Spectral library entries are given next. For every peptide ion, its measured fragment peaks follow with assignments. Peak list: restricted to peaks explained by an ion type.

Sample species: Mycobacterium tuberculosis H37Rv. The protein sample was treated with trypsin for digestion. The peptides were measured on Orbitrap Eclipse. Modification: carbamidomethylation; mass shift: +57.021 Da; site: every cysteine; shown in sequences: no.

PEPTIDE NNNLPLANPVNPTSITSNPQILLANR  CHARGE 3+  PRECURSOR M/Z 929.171
(175.119 23) "y1"
(212.067 14) "b2-NH3"
(226.119 13) "int PQ"
(229.093 59) "b2"
(311.173 18) "int NPV"
(343.137 41) "b3"
(360.199 15) "y3"
(396.226 22) "int PLAN"
(456.222 29) "b4"
(462.788 13) "y8 2+"
(473.285 19) "y4"
(586.370 31) "y5"
(699.454 18) "y6"
(834.415 19) "b8-NH3"
(851.438 21) "b8"
(924.566 100) "y8"
(1038.608 25) "y9"
(1125.641 40) "y10"
(1226.691 44) "y11"
Conf.: 99%